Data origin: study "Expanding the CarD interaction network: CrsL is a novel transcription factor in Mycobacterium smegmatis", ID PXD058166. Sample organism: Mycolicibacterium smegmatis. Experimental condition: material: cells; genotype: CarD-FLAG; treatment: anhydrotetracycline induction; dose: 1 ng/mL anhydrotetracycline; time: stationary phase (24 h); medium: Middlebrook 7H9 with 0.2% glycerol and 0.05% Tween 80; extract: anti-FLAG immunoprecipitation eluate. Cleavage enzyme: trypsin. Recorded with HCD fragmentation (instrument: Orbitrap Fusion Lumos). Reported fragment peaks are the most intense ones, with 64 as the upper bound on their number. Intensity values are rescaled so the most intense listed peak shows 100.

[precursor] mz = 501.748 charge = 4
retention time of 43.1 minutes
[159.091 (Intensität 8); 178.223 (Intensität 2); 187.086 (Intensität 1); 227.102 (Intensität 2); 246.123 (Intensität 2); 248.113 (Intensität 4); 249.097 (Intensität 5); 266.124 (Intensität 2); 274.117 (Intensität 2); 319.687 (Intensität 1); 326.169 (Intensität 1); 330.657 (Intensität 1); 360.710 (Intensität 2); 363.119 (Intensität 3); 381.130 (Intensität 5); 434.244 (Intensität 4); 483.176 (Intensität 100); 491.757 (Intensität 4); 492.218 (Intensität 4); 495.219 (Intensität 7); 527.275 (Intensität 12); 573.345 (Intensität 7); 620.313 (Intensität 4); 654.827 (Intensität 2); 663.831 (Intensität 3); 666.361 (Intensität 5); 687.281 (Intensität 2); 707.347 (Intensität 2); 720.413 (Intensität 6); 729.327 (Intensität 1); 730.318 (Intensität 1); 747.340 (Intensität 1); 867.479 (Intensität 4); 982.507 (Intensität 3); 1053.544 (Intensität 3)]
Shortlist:
  QHPEVSSWADFFAAQRK (99%)
PTMs: none | Elemental formula: C91H130N26O26 | Calculated mass: 2002.9650 Da | Protein: Transcriptional regulator WhiB (whiB, A0R5I1) | Species: Mycolicibacterium smegmatis | Residues whose order the peaks leave open: Q1-H2, P3-E4, A13-K17
Annotated peaks:
[159.091 (Intensität 8) "immonium W"; 178.223 (Intensität 2) "unknown"; 187.086 (Intensität 1) "unknown"; 227.102 (Intensität 2) "unknown"; 246.123 (Intensität 2) "unknown"; 248.113 (Intensität 4) "b2-H2O+"; 249.097 (Intensität 5) "b2-NH3+"; 266.124 (Intensität 2) "b2+"; 274.117 (Intensität 2) "unknown"; 319.687 (Intensität 1) "unknown"; 326.169 (Intensität 1) "PEV internal"; 330.657 (Intensität 1) "b6-H2O++"; 360.710 (Intensität 2) "y6++"; 363.119 (Intensität 3) "unknown"; 381.130 (Intensität 5) "unknown"; 434.244 (Intensität 4) "y7++"; 483.176 (Intensität 100) "unknown"; 491.757 (Intensität 4) "y8++"; 492.218 (Intensität 4) "b4+"; 495.219 (Intensität 7) "unknown"; 527.275 (Intensität 12) "y9++"; 573.345 (Intensität 7) "y5+"; 620.313 (Intensität 4) "y10++"; 654.827 (Intensität 2) "y11-H2O++"; 663.831 (Intensität 3) "y11++"; 666.361 (Intensität 5) "unknown"; 687.281 (Intensität 2) "unknown"; 707.347 (Intensität 2) "y12++"; 720.413 (Intensität 6) "y6+"; 729.327 (Intensität 1) "unknown"; 730.318 (Intensität 1) "unknown"; 747.340 (Intensität 1) "b7-H2O+"; 867.479 (Intensität 4) "y7+"; 982.507 (Intensität 3) "y8+"; 1053.544 (Intensität 3) "y9+"]